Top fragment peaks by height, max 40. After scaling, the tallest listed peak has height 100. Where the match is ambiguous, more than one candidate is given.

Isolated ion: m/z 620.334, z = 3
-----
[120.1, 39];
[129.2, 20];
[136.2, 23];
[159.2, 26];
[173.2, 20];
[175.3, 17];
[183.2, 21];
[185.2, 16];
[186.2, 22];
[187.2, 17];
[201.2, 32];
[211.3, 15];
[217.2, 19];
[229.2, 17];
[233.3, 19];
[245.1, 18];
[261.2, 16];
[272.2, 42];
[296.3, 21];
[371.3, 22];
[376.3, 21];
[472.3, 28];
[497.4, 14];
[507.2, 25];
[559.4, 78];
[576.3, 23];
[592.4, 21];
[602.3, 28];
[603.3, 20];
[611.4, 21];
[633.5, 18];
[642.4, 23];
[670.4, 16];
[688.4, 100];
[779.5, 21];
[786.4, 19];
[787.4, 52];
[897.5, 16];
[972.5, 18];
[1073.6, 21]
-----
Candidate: LSLFDPLTGQVESTVPR [secure, 99%]
Molecular formula: C83H135N21O27
Share of listed intensity explained: 61%
Bonds covered: 11 of 16
Neutral mass: 1857.980 Da
Residues whose order the peaks leave open: L1-S2, L3-D5, P6-L7, G9-Q10
Assignments:
-----
[120.1, 39] imm(F);
[129.2, 20] ?;
[136.2, 23] ?;
[159.2, 26] ?;
[173.2, 20] a2+;
[175.3, 17] y1+;
[183.2, 21] b2-H2O+;
[185.2, 16] ?;
[186.2, 22] y3++;
[187.2, 17] ?;
[201.2, 32] b2+;
[211.3, 15] ?;
[217.2, 19] ?;
[229.2, 17] ?;
[233.3, 19] ?;
[245.1, 18] ?;
[261.2, 16] ?;
[272.2, 42] y2+;
[296.3, 21] b3-H2O+;
[371.3, 22] y3+;
[376.3, 21] ?;
[472.3, 28] y4+;
[497.4, 14] ?;
[507.2, 25] ?;
[559.4, 78] y5+;
[576.3, 23] b5+;
[592.4, 21] ?;
[602.3, 28] ?;
[603.3, 20] ?;
[611.4, 21] ?;
[633.5, 18] y12-H2O++;
[642.4, 23] ?;
[670.4, 16] y6-H2O+;
[688.4, 100] y6+;
[779.5, 21] ?;
[786.4, 19] b7+;
[787.4, 52] y7+;
[897.5, 16] y8-H2O+;
[972.5, 18] y9+;
[1073.6, 21] y10+
-----

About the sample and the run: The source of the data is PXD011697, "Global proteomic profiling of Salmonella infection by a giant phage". Sample origin: Salmonella phage SPN3US. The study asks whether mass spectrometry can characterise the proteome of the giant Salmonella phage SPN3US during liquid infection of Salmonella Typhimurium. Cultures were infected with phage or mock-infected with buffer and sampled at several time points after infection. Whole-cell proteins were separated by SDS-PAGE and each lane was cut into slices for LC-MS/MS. The sample: material: cells; medium: M9CA medium with glucose. Peptides were produced with trypsin as the protease. Spectrometer: Orbitrap Fusion Lumos. Fragment tolerance: 0.5 m/z.